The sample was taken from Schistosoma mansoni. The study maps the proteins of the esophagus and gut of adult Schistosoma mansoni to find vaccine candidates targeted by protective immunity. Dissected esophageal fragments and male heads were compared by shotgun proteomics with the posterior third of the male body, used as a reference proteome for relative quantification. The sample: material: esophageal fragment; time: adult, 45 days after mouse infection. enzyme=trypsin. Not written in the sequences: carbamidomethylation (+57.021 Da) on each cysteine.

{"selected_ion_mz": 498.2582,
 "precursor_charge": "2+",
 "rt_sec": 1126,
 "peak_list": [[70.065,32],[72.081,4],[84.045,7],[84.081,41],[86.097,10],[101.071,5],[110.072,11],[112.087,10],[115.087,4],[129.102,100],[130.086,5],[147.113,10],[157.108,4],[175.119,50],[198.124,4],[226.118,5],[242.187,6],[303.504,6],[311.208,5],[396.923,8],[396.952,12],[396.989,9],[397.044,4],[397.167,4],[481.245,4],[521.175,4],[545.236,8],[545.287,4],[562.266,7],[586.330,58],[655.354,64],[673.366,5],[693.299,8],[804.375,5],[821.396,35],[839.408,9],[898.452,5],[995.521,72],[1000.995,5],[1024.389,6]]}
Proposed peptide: RFEEMKR (prob. 95%)
Modified residues: none | Elemental formula: C42H70N14O12S | Theoretical neutral mass: 994.5018 Da | Mass error: +0.0 ppm | Intensity explained: 29% | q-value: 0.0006 | From protein: LTD domain-containing protein (A0A5K4FFR4) | Location: 194-200 | Observed mass: 994.502 Da
Fragment annotation:
mz,ion
84.045,Imm-E-H2O
84.081,Imm-K-NH3
112.087,Imm-R-NH3
157.108,y1-H2O
175.119,y1
545.236,b4-NH3
545.287,y4-H2O
562.266,b4
693.299,b5
804.375,b6-NH3
821.396,b6
839.408,y6